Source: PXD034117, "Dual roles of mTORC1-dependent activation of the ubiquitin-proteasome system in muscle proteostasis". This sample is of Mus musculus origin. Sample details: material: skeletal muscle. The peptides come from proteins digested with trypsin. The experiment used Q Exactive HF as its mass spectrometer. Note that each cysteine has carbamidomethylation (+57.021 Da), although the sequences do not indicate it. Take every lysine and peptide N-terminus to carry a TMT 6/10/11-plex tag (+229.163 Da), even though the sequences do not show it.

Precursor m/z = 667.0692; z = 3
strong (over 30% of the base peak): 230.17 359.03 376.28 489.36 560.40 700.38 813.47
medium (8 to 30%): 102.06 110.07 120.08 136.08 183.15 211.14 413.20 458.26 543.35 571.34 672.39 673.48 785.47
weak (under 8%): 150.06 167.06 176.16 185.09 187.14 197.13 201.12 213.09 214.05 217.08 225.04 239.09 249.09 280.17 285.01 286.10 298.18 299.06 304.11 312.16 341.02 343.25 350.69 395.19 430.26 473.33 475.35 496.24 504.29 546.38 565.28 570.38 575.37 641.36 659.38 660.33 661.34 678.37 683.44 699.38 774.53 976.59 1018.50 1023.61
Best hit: GGNLELPLSDTLAIK
How sure: 0.99
Mods: only the fixed ones
Elemental formula: C84[13C]8H157N19[15N]2O27
Monoisotopic mass: 1998.1767 Da
Precursor mass error: +4.5 ppm
Explained intensity: 72%
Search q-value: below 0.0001
Protein: ATP-binding cassette sub-family D member 2 (Abcd2, Q61285)
Location: 455-469
Neutral mass: 1998.186 Da
Identified fragments: 102.06 Imm-E; 183.15 internal LP-CO; 201.12 internal LS; 211.14 internal LP; 217.08 internal DT; 230.17 whole tag; 280.17 internal PLS-H2O; 286.10 internal SDT-H2O; 298.18 internal PLS; 304.11 internal SDT; 376.28 y1; 413.20 internal PLSD; 430.26 a3; 458.26 b3; 489.36 y2; 543.35 a4; 560.40 y3; 571.34 b4; 672.39 a5; 673.48 y4; 700.38 b5; 774.53 y5; 785.47 a6; 813.47 b6; 976.59 y7; 1023.61 b8